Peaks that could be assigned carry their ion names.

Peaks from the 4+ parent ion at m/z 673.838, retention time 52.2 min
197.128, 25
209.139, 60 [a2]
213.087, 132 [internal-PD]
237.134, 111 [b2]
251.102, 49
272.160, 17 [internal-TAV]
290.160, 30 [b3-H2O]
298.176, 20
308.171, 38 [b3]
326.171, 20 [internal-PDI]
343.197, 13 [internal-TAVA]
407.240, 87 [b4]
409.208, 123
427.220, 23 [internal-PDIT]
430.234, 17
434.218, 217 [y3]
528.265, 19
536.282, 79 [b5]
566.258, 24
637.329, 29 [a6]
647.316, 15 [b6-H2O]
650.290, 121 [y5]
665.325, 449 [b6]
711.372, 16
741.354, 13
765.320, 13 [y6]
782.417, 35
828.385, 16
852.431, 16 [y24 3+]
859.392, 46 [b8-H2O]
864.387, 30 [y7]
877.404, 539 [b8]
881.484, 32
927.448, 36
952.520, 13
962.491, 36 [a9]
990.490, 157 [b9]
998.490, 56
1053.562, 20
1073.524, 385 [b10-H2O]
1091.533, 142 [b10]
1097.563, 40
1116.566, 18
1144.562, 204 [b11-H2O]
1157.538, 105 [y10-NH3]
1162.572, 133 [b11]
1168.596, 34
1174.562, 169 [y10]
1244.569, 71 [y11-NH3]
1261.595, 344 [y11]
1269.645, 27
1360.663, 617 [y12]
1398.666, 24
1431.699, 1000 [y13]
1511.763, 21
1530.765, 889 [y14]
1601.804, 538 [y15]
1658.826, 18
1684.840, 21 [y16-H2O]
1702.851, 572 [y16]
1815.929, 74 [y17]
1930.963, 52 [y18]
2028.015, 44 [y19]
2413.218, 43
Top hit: HVAVEEPDITAVAVSPGRVDTDMQR
Estimated probability: 99%
PTMs: none
Elemental formula: C113H186N34O40S
Matched intensity: 91%
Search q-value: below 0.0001
Protein match: Uncharacterized protein (SMACR_05462, A0A8S8ZMA1)
Protein positions: 265-289
Organism: Sordaria macrospora
Precursor neutral mass: 2691.323 Da

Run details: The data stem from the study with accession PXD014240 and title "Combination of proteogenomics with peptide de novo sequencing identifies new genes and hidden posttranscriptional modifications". Biological source: Sordaria macrospora. Recorded for this sample: strain: R19027 (wild type); genotype: wild type; genome: PRJNA391581; material: mycelium; time: 7 days; medium: BMM liquid medium; method: trypsin digestion, pH 8. Enzymatic digestion was performed using trypsin.